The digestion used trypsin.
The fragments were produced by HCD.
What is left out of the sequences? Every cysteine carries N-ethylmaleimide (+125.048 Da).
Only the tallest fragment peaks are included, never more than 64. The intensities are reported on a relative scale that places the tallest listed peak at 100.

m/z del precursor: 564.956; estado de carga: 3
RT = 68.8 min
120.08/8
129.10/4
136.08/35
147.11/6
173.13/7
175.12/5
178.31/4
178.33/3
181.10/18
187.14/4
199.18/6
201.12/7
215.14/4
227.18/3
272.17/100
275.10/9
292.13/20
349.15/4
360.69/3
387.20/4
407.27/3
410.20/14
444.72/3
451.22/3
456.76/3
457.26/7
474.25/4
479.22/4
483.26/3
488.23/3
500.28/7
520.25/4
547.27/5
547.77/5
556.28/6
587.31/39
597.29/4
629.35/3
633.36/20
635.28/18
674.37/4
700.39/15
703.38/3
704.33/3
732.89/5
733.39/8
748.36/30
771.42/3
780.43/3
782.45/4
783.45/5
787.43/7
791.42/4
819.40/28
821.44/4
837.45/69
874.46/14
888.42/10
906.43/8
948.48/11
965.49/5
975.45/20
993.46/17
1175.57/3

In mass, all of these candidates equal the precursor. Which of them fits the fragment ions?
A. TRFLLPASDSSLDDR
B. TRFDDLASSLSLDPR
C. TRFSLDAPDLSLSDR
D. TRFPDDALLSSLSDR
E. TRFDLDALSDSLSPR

Answer: B
For the b and y ions, the match counts are 2 for A, 16 for B, 2 for C, 1 for D and 8 for E.

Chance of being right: 0.99
Fragment annotation: {"y2": 272.17, "y5": 587.31, "b6": 748.36, "b7": 819.40, "b9-H2O": 975.45, "b5": 635.28, "b9": 993.46, "y6": 700.39, "y8": 874.46, "b7 2+": 410.20, "b8-H2O": 888.42, "Imm-F": 120.08, "b8": 906.43, "internal SL-CO": 173.13, "internal SL": 201.12, "y4": 500.28, "y7": 787.43, "y1": 175.12, "y3": 387.20, "b4": 520.25, "b11 2+": 597.29, "b8-H2O 2+": 444.72, "b9-H2O 2+": 488.23, "b11-H2O": 1175.57, "y4-NH3": 483.26}